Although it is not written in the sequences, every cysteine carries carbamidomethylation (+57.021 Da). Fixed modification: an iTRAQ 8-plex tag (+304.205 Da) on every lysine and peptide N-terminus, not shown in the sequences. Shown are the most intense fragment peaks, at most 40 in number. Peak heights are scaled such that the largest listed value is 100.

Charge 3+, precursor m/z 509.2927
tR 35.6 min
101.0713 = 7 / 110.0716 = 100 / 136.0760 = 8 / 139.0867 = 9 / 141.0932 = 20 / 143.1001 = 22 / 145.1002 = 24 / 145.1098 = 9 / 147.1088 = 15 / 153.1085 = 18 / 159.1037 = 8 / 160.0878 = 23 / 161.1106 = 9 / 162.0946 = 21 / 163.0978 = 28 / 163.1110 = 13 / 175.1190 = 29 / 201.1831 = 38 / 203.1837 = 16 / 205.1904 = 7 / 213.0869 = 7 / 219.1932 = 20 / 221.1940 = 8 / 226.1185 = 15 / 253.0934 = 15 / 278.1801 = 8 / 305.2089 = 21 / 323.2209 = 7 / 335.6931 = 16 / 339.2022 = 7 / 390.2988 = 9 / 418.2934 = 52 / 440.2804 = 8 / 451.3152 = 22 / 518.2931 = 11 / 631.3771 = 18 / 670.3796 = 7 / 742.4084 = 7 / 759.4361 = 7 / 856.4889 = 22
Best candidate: IHDPQLLTER
Assignment confidence: 99%
Could also be: -
Share of listed intensity explained: 47%
Protein: Aspartate--tRNA ligase, cytoplasmic (DARS1, P14868)
Residues: 432-441
Measured neutral mass: 1524.856 Da
Annotated peaks:
* 110.07 = imm H
* 418.29 = b1
* 175.12 = y1
* 856.49 = y7
* 631.38 = y5
* 335.69 = b3++
* 253.09 = internal HD
* 226.12 = internal PQ
* 518.29 = y4
* 390.30 = a1
* 278.18 = b2++
* 670.38 = b3
* 759.44 = y6
* 101.07 = imm Q
* 742.41 = y6-NH3
* 339.20 = internal PQL
* 213.09 = internal DP

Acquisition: In terms of species, the sample is from Homo sapiens. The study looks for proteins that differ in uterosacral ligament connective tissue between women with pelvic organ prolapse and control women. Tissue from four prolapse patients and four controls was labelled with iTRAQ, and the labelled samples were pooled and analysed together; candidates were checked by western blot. Sample details: material: uterosacral ligament connective tissue. The digesting enzyme was trypsin. Recorded on Q Exactive.